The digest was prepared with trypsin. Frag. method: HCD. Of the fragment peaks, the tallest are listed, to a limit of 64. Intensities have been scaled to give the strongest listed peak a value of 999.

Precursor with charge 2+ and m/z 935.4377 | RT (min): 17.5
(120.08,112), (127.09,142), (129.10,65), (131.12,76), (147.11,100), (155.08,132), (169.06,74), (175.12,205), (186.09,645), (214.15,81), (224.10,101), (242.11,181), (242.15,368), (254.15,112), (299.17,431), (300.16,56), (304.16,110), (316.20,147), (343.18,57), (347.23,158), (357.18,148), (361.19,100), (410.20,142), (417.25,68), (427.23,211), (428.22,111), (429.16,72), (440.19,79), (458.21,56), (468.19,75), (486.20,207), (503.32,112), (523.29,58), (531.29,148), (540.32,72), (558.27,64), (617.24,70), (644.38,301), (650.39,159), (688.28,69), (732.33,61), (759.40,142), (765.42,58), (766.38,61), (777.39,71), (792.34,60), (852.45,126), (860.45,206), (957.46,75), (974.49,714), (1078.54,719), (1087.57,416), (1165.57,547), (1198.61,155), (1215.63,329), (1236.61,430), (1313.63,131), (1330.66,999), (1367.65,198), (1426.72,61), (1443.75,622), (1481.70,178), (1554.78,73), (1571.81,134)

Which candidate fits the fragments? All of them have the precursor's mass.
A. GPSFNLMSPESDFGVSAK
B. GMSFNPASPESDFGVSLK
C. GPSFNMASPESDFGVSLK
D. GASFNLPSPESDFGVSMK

Answer: C
The b and y ions that match come to 5 for A, 10 for B, 14 for C and 1 for D.

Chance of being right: 99%
Ion assignments:
147.11,y1+
347.23,y3+
503.32,y5+
650.39,y6+
765.42,y7+
852.45,y8+
1078.54,y10+
1165.57,y11+
1236.61,y12+
1367.65,y13+
1481.70,y14+
155.08,b2+
242.11,b3+
792.34,b8+
129.10,y1-H2O+
224.10,b3-H2O+
486.20,b5-NH3+
617.24,b6-NH3+
688.28,b7-NH3+
127.09,a2+
429.16,int(PESD)
120.08,immonium F
Another precursor seems to contribute: ANLQIDQINTDLNLER, charge 2, m/z 935.49; its peaks: y1+ 175.12, b2+ 186.09, b3+ 299.17, y2+ 304.16, y3+ 417.25, b4+ 427.23, y4+ 531.29, y5+ 644.38, y6+ 759.40, y7+ 860.45, y8+ 974.49, y9+ 1087.57, y10+ 1215.63, y11+ 1330.66, y12+ 1443.75, y13+ 1571.81